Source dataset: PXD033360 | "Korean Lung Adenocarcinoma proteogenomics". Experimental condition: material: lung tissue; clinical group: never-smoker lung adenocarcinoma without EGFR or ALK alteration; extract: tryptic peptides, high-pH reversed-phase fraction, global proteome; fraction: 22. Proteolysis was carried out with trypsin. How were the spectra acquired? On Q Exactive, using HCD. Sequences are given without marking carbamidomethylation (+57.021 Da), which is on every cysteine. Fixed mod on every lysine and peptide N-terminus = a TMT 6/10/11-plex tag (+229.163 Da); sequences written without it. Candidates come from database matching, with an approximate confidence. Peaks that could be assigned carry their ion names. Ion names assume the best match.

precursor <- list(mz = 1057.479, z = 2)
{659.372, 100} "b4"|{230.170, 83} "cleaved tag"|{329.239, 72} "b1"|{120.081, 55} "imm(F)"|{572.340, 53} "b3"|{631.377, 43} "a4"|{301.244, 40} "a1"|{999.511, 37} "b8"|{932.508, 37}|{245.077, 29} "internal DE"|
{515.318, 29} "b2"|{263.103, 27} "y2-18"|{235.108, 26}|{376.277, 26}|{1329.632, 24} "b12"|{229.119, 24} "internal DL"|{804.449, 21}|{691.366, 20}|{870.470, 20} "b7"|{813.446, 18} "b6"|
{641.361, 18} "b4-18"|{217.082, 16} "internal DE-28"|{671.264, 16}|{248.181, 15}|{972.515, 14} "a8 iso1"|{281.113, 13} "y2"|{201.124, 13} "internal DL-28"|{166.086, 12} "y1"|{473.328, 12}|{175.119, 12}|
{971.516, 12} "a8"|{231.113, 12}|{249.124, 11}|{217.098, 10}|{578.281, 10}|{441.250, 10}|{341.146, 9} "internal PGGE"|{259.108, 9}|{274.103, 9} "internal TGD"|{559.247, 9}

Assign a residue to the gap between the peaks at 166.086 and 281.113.
Delta = 115.027; match: aspartate (D) (residue mass 115.027).

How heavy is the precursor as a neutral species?
That works out to 2112.943 Da: (m/z − 1.00728) × 2.

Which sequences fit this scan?
VWGSPGGEGTGDLDEFDF (prob. 99%)

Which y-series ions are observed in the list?
y1 and y2.

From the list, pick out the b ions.
b1, b2, b3, b4, b6, b7, b8 and b12.